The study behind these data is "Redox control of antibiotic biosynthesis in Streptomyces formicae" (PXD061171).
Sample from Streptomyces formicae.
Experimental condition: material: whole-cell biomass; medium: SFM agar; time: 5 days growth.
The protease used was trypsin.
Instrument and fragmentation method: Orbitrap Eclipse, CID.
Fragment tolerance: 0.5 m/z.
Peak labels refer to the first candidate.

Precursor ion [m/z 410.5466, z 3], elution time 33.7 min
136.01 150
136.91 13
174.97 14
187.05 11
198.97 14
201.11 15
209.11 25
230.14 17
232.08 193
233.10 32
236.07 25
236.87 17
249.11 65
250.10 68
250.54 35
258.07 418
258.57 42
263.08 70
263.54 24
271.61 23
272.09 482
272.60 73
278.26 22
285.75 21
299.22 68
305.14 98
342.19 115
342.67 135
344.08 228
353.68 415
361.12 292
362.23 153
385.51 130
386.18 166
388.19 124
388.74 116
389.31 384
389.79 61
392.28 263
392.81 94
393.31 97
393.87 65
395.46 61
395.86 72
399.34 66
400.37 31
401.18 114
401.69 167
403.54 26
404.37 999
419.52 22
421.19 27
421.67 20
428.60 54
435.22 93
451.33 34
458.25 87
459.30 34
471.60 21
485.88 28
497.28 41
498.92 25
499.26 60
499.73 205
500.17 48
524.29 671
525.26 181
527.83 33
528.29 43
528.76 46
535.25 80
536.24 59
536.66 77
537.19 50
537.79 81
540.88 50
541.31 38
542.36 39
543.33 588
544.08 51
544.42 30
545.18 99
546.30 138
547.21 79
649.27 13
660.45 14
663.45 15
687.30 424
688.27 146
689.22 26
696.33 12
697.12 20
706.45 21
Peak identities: 524.29 is y4; 543.33 is b2; 272.09 is b2 2+; 687.30 is y5; 353.68 is b3 2+; 361.12 is y3; 344.08 is y5 2+ or y3-NH3; 499.73 is b5 2+; 232.08 is y2; 136.01 is imm Y; 688.27 is y5 13C; 435.22 is b4 2+; 528.29 is b6 2+; 706.45 is b3
Sequence: (tmtpro)-THYYEGR - 99%
Modified residues: a TMTpro tag on the N-terminus; Elemental formula: C49[13C]7H81N13[15N]2O16; Precursor error: +1.5 ppm; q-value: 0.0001; Order taken from the database: T1-H2